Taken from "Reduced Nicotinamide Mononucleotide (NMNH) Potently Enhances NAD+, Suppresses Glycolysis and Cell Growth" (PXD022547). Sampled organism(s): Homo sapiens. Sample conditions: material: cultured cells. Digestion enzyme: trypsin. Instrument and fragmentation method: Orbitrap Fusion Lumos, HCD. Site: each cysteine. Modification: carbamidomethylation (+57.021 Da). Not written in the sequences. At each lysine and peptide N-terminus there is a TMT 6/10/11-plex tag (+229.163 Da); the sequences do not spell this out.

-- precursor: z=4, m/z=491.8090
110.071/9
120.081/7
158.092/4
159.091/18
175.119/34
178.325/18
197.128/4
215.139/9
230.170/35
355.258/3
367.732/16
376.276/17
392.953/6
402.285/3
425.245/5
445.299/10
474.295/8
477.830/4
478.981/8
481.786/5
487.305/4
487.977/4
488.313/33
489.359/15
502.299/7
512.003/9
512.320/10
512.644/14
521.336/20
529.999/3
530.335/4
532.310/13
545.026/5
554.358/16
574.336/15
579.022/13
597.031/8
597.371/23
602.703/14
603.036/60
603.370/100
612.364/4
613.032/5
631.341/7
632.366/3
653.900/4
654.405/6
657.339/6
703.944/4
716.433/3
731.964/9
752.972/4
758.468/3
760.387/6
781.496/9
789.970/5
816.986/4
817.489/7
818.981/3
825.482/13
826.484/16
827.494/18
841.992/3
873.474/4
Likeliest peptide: FKKIEEVVER - 99%
Mods: only the fixed ones
Formula: C82[13C]12H157N18[15N]3O23
Calculated monoisotopic mass: 1963.2075 Da
Precursor mass error: -0.3 ppm
Explained intensity: 32%
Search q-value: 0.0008
Source protein: Aldehyde dehydrogenase X, mitochondrial (ALDH1B1, P30837)
Protein's organism: Homo sapiens
Measured neutral mass: 1963.207 Da
Ion assignments: 120.081 immonium F, 158.092 y1-17, 175.119 y1, 230.170 whole tag, 402.285 b4^3, 445.299 b5^3, 487.305 precursor-18^4, 488.313 b6^3, 502.299 y4, 521.336 b7^3, 529.999 y9^3, 530.335 y9^3+i, 554.358 b8^3, 597.371 b9^3, 631.341 y5, 731.964 b6^2, 760.387 y6, 781.496 b7^2, 873.474 y7